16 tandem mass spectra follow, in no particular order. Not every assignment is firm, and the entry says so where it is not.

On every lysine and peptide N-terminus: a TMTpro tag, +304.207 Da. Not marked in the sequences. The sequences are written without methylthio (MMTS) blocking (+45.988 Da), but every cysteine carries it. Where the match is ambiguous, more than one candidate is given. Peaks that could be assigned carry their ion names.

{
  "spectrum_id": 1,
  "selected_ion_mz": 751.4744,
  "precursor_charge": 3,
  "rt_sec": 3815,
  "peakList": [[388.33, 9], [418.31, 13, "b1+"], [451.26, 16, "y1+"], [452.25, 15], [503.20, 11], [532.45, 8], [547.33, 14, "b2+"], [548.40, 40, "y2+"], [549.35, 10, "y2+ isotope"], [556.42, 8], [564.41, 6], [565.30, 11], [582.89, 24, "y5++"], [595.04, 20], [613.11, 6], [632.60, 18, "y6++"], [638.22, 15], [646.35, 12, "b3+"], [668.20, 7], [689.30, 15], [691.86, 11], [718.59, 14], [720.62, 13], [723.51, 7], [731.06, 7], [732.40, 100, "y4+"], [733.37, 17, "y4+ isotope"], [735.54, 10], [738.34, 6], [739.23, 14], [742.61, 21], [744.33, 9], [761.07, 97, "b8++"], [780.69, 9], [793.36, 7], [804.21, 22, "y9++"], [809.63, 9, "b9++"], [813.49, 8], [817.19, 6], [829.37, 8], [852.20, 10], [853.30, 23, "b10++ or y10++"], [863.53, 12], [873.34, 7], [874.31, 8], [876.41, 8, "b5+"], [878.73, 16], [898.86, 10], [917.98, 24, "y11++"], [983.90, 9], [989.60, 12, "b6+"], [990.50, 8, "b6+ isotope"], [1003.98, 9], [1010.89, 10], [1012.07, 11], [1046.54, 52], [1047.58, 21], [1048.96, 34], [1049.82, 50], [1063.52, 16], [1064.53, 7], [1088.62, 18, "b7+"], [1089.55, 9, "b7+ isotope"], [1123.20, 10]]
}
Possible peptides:
1) LEVTEIVKPSPK [99%]

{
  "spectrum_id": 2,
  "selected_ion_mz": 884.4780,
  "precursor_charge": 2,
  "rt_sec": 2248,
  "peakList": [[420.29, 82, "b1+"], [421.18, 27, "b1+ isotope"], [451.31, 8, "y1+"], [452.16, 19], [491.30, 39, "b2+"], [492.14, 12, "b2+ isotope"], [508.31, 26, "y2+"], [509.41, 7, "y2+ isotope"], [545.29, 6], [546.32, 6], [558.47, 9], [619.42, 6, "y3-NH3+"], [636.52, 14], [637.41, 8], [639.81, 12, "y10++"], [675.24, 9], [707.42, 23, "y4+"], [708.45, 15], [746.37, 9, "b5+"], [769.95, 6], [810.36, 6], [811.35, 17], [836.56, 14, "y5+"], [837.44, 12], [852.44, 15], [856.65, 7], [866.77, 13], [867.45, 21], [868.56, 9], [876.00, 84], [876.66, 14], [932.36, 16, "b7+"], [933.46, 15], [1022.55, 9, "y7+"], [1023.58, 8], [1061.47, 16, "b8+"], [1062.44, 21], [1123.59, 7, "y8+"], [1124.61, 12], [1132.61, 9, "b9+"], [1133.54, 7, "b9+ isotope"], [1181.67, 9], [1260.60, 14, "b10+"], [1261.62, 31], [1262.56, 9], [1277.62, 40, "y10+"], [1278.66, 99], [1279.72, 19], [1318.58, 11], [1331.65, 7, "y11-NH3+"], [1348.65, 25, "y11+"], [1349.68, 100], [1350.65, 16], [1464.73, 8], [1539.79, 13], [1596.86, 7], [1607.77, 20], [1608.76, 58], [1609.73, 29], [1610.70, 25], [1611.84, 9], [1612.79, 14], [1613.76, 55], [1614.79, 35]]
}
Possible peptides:
1) DAPGTGEEAQGK [90%]

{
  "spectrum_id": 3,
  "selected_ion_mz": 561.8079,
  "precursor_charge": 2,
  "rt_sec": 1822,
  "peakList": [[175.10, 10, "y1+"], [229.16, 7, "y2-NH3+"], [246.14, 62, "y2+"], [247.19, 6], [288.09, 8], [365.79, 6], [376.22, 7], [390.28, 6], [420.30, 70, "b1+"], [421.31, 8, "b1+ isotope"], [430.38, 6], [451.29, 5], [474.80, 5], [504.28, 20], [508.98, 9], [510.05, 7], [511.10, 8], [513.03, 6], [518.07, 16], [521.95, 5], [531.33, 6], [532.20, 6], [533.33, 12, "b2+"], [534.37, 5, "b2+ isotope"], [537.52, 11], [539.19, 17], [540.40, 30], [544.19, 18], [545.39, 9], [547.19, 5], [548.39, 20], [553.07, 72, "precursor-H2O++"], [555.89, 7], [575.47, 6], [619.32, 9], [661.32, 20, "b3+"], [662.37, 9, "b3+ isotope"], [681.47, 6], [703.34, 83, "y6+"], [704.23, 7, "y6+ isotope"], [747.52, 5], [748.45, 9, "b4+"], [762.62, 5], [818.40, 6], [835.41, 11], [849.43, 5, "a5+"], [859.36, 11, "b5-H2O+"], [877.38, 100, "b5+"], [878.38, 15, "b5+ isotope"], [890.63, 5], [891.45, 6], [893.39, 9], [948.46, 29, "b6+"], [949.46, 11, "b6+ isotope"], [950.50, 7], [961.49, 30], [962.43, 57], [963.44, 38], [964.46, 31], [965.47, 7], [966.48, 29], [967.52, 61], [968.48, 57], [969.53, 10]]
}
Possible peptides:
1) DIQSEAR [98%]

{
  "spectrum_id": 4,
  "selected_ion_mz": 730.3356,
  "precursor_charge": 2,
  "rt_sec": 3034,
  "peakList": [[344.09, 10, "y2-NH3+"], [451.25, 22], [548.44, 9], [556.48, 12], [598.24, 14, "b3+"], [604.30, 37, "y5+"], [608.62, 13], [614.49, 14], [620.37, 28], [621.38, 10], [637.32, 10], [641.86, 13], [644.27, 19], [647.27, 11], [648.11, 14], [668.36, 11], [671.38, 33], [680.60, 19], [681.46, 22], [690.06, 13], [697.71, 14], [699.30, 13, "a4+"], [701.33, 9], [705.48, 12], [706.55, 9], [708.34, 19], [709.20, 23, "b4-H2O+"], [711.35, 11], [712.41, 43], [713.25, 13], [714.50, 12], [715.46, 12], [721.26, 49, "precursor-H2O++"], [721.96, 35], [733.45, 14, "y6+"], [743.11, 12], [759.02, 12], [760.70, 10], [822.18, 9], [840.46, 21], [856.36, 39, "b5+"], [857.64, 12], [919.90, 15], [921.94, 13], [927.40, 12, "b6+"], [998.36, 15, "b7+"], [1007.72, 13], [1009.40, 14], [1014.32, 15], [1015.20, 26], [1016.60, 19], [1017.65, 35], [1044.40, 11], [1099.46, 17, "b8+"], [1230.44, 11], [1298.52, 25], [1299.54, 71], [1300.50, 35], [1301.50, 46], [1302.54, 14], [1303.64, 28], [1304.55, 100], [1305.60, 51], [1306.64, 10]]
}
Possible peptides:
1) GCSEEAATWR [99%]

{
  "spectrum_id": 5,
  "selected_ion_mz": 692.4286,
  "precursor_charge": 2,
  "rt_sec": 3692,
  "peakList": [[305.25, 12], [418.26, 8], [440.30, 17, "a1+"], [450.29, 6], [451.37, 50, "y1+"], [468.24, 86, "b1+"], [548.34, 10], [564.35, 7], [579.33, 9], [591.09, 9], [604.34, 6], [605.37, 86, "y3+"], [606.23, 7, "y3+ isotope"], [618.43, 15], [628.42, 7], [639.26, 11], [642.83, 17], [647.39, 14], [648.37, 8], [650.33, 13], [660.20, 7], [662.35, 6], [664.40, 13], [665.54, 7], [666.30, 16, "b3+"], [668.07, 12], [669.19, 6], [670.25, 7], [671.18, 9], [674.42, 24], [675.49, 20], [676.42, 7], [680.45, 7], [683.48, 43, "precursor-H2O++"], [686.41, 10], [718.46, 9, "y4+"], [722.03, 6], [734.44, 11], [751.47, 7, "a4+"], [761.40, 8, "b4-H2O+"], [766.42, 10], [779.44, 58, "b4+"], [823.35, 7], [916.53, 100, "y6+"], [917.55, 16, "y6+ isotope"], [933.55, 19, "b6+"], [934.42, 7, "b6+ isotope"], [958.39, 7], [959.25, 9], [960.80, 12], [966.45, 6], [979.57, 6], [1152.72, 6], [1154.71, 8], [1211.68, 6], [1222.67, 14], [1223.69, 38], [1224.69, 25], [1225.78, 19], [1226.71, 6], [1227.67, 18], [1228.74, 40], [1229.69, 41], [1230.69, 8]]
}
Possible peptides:
1) YPTLPGK [75%]
2) none of these [25%]

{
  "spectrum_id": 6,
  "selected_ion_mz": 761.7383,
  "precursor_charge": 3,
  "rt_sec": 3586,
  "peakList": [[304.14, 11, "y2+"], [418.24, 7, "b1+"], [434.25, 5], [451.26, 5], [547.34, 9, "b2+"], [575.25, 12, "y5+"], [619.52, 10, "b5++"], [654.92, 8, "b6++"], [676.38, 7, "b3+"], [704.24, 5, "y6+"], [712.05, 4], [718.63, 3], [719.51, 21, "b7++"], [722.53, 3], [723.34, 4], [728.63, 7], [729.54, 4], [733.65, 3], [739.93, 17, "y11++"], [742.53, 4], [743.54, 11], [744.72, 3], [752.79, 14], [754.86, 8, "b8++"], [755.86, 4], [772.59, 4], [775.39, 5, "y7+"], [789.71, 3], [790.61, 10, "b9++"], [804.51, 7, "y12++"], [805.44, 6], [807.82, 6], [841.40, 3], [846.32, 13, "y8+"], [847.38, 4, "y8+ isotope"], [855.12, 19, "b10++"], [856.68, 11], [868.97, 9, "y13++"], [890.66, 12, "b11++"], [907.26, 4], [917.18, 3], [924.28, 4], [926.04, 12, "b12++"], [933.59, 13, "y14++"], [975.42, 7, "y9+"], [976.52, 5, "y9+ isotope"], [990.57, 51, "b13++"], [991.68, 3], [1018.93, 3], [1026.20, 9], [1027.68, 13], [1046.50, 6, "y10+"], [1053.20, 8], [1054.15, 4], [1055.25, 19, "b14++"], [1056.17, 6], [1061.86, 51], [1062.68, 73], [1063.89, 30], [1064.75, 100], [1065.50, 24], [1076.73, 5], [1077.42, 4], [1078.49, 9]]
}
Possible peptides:
1) LEEEKAEAAEAAEER [99%]

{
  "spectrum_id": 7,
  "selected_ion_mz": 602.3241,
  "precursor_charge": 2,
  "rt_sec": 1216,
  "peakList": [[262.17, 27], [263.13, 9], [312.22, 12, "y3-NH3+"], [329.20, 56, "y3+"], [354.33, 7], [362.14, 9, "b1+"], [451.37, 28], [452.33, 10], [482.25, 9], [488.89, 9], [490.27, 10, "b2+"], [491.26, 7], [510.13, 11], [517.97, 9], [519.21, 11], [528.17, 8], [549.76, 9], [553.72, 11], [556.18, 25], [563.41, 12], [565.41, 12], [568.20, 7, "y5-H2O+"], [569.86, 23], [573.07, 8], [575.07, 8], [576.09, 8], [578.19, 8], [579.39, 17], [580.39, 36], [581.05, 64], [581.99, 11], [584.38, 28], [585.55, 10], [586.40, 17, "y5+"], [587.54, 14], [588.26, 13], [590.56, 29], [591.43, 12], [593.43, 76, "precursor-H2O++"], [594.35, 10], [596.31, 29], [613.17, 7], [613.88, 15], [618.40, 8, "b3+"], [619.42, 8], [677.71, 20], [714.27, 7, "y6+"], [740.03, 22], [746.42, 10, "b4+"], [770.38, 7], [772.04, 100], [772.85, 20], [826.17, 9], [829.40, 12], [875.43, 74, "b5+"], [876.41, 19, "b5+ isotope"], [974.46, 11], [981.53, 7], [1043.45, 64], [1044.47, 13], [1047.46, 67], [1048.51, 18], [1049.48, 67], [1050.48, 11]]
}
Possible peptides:
1) GQQQEPGR [95%]

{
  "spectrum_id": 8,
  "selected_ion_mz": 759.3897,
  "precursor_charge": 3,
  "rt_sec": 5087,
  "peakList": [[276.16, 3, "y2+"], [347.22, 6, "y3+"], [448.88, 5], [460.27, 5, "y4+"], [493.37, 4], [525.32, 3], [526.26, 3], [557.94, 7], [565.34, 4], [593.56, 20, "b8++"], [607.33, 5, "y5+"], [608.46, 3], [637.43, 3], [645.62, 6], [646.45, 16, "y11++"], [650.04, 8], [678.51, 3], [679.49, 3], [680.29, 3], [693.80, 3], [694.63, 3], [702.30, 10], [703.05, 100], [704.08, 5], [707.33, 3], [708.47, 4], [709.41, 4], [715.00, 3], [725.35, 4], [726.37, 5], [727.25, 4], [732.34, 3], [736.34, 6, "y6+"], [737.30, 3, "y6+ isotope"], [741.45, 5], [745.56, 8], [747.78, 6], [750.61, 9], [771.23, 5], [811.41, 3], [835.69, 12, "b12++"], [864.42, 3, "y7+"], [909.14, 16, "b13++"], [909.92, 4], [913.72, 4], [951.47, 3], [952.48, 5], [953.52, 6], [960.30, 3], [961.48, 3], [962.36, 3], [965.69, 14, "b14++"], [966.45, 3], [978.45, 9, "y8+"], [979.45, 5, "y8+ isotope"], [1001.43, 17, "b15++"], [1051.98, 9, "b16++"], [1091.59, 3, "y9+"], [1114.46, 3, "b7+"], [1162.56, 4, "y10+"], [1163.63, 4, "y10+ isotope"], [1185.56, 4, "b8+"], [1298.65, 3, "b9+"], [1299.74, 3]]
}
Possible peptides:
1) LDFSM[Oxidation]AEALNQEFLATR [90%]

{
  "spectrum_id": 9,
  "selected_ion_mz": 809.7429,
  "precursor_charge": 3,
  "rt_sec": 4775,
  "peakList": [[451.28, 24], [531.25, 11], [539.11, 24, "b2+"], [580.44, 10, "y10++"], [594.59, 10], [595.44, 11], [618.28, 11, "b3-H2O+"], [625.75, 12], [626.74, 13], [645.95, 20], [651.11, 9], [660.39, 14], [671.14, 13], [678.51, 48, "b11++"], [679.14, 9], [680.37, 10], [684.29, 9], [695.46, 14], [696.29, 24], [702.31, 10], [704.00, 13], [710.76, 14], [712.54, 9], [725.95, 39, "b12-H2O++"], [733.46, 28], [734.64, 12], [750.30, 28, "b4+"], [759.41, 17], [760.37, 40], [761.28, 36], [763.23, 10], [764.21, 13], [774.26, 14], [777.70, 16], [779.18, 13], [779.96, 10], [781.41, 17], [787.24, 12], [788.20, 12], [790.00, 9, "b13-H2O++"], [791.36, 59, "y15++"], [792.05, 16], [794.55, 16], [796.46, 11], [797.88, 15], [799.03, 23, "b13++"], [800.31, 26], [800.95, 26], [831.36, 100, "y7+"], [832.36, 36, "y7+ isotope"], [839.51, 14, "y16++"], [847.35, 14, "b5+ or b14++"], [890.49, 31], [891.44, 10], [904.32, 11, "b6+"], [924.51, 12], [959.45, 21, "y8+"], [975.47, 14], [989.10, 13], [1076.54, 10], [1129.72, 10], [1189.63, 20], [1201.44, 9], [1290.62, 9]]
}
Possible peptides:
1) YAPNPGGGSYSLQPSPCLLR [90%]

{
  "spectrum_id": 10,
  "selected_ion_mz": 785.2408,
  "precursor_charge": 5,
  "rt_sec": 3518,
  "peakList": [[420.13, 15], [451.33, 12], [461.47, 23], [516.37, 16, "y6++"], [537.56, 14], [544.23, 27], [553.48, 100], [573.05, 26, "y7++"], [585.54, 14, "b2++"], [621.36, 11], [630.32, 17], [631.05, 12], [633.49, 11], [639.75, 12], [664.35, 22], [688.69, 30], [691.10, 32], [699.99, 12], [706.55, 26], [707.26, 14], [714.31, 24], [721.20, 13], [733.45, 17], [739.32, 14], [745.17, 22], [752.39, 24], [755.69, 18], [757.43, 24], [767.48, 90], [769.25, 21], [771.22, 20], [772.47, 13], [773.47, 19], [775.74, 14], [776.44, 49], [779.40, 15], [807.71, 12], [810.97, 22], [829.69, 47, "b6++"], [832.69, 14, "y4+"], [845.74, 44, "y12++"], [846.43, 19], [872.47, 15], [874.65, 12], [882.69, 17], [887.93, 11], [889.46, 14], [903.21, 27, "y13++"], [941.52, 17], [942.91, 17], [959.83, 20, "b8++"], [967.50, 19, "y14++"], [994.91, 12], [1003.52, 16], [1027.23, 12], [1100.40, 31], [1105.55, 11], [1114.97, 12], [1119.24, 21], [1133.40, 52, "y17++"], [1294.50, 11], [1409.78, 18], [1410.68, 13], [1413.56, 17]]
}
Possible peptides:
1) KKPDYLPYAEDESVDDLAQQKPR [98%]

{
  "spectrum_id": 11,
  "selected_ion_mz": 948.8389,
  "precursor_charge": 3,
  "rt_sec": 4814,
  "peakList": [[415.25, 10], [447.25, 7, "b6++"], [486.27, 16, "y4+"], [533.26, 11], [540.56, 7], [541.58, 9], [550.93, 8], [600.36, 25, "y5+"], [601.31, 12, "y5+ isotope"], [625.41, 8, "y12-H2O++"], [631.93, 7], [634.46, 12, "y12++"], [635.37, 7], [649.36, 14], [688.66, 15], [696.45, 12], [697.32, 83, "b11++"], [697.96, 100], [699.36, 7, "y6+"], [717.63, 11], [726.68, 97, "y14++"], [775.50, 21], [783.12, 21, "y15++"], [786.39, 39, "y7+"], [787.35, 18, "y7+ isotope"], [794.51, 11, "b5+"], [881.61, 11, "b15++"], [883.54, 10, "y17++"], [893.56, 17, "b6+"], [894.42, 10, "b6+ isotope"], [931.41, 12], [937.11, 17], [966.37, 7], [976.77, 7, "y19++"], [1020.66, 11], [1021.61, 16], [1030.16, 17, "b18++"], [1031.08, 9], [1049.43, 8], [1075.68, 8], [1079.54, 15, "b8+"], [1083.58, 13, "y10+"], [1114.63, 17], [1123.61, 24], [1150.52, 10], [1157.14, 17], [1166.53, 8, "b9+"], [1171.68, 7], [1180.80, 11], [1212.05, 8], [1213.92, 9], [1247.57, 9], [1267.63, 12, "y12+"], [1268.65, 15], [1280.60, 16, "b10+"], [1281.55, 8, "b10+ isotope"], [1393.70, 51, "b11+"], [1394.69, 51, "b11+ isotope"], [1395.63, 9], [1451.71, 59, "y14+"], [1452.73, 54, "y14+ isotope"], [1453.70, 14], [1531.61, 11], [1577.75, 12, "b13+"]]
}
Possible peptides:
1) SPFSAVGESNLPSPSPTVSVNPLTR [99%]

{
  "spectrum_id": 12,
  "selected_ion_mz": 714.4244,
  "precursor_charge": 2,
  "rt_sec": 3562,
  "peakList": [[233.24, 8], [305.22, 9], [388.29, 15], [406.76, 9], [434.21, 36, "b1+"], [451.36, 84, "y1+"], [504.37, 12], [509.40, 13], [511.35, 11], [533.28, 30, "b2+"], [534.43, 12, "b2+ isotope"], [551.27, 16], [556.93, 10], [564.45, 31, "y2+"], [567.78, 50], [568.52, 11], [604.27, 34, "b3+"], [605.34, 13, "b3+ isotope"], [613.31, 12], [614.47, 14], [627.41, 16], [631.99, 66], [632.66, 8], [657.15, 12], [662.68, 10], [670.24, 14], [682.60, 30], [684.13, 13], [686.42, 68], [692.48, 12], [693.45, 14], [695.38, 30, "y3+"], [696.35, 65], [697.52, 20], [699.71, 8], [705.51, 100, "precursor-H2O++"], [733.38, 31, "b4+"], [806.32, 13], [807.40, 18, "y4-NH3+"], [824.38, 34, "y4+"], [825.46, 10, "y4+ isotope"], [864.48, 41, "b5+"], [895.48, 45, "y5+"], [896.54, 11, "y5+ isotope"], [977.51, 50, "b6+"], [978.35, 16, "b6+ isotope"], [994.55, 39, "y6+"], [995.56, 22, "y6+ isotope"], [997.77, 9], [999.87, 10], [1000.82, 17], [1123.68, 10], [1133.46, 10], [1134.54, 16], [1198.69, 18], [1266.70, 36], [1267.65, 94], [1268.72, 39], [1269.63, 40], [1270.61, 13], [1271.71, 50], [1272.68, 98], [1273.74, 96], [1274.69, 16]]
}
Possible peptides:
1) EVAEMLK [99%]

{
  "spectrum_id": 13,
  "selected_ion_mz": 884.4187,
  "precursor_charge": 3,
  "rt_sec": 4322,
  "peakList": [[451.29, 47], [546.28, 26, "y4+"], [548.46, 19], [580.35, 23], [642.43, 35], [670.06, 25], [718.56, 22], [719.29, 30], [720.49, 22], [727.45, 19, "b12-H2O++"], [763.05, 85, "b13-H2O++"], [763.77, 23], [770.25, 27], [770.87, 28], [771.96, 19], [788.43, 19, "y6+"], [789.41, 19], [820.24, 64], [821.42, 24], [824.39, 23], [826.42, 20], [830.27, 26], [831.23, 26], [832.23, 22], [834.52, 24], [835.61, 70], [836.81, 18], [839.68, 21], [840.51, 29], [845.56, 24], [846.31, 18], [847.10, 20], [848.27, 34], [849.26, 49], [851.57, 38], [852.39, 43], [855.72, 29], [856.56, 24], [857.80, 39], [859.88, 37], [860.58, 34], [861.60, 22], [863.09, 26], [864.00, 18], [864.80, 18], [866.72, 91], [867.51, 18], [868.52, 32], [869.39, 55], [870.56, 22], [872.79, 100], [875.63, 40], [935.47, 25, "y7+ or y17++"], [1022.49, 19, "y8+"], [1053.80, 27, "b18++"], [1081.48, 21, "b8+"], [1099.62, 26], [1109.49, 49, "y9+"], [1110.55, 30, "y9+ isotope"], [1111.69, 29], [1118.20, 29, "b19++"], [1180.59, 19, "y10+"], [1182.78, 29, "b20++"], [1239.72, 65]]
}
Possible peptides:
1) EGSGFEGLDSSTASSM[Oxidation]ELEELR [90%]

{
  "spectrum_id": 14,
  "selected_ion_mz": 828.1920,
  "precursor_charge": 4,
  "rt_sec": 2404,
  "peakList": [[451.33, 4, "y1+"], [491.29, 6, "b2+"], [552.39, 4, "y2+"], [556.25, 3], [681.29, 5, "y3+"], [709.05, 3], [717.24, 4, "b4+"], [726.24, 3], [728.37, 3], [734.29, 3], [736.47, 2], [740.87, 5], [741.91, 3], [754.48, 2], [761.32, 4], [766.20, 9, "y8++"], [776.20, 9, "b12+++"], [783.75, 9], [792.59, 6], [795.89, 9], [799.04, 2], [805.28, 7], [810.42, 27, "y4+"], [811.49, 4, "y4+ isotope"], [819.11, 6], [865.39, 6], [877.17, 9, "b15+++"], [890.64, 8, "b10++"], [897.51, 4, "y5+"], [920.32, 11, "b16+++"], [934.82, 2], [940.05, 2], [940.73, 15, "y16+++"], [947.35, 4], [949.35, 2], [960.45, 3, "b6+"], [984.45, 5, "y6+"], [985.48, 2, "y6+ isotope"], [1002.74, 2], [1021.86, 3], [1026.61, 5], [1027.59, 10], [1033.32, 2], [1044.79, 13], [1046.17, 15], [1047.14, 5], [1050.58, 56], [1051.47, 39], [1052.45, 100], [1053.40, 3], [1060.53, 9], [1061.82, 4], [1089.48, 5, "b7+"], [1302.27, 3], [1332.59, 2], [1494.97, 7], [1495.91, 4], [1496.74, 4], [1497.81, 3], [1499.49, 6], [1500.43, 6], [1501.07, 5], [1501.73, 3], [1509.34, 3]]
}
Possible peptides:
1) GEPENEEKEENKSSEETK [99%]

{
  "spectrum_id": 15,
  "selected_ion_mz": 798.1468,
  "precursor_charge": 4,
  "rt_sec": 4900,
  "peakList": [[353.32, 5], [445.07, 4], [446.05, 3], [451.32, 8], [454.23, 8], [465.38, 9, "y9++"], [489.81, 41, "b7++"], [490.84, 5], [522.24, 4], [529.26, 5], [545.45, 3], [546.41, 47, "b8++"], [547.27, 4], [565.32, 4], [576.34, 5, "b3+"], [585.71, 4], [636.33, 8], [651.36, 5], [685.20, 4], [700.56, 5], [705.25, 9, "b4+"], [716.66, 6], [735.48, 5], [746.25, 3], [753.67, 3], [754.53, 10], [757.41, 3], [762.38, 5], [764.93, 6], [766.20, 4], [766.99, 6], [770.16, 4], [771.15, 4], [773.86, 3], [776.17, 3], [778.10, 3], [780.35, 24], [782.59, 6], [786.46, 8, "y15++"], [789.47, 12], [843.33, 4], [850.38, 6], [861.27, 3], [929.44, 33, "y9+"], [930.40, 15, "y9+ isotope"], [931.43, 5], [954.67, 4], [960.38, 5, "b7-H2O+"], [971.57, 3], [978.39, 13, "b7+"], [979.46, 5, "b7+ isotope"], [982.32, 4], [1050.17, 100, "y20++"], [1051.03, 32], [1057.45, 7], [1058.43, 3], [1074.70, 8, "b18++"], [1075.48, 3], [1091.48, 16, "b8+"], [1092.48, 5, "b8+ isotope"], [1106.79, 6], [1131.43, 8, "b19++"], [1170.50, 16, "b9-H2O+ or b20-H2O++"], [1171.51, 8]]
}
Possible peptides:
1) AEAESDALPDDTVIESEALPSDIAAEAR [90%]

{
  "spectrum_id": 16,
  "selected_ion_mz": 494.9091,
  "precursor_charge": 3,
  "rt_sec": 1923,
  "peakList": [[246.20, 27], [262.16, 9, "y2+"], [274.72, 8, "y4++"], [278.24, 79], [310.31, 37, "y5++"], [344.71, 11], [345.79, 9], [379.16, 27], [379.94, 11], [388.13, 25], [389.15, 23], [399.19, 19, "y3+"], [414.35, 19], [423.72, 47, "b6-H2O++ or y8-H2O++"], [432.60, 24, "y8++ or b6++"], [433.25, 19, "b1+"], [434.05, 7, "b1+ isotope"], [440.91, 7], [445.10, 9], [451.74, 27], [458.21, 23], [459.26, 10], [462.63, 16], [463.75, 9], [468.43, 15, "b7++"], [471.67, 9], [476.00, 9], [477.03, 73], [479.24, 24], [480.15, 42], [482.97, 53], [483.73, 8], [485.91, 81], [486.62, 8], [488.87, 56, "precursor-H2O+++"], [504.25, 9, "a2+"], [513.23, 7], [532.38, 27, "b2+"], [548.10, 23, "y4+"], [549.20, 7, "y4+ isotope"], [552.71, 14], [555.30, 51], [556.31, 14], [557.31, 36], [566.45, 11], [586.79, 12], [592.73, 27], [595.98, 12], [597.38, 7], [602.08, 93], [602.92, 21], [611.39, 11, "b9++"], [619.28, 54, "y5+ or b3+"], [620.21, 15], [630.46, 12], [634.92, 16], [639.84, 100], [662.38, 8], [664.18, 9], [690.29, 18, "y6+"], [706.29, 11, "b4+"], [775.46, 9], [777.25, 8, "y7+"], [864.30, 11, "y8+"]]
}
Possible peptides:
1) QVSSSAACHSR [99%]

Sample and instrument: Organism of origin: Homo sapiens. Enzyme: trypsin. Fragmentation: CID; instrument: Orbitrap Fusion Lumos. The fragment scans are low resolution (about ±0.5 m/z).